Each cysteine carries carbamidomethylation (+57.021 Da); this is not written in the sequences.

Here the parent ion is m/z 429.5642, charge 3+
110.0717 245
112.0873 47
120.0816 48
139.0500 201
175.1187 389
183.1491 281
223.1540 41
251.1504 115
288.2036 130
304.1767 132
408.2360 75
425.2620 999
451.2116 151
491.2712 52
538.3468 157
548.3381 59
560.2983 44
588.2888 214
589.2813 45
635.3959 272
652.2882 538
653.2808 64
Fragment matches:
m/z 175.1187: y1
m/z 288.2036: y2
m/z 425.2620: y3
m/z 538.3468: y4
m/z 635.3959: y5
m/z 304.1767: b2
m/z 451.2116: b3
m/z 652.2882: b5
m/z 408.2360: y3-NH3
m/z 588.2888: b5-CH4SO
m/z 223.1540: internal IH-CO
m/z 251.1504: internal IH
m/z 110.0717: imm(H)
m/z 112.0873: imm(R-NH3)
m/z 120.0816: imm(F)
Candidates, best first:
* RFM(ox)SNPIHIR (prob. 0.99)
Mods: oxidation on M3
Elemental formula: C56H91N19O14S
Precursor mass error: -0.5 ppm
Bond coverage: 7 of 9

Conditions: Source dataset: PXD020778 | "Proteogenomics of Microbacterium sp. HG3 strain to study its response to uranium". Material from Microbacterium sp. was analysed. Experimental condition: strain: HG3. Enzyme: trypsin. The spectra were recorded on Q Exactive HF.